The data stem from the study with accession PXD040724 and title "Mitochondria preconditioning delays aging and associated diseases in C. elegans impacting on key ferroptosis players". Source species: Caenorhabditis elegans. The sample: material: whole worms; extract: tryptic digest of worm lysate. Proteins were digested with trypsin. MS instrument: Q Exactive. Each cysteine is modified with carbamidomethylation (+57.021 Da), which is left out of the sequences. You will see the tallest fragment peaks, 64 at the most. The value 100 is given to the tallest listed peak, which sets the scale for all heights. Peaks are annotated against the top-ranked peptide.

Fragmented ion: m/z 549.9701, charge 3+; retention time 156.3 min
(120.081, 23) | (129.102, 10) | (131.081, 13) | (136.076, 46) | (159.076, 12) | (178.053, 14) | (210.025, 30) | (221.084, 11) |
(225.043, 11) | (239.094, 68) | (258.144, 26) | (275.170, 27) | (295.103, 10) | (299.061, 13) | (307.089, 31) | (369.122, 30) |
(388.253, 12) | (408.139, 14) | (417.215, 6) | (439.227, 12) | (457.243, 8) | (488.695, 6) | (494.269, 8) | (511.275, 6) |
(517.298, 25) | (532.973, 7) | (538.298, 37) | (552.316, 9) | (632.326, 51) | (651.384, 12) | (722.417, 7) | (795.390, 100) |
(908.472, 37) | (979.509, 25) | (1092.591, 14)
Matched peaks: 275.170: y2 +QK, 388.253: y3 +I, 517.298: y4 +E, 632.326: y5 +D, 795.390: y6 +Y, 908.472: y7 +I, 979.509: y8 +A, 1092.591: y9 +L, 159.076: b2 +GT, 457.243: b6, 129.102: y1-H2O, 258.144: y2-NH3, 439.227: b6-H2O, 538.298: b7-H2O, 651.384: b8-H2O, 722.417: b9-H2O, 131.081: a2, 408.139: int. YDE, 136.076: imm(Y)
Top hit: GTGGALVLAIYDEIQK (99%)
Molecular formula: C74H122N18O24; Calculated monoisotopic mass: 1646.8879 Da; Precursor error: +0.3 ppm; Backbone bonds with an ion: 10 of 15; Neutral mass: 1646.888 Da; Order not fixed by the main ion series: G1-T2, G3-L6, Q15-K16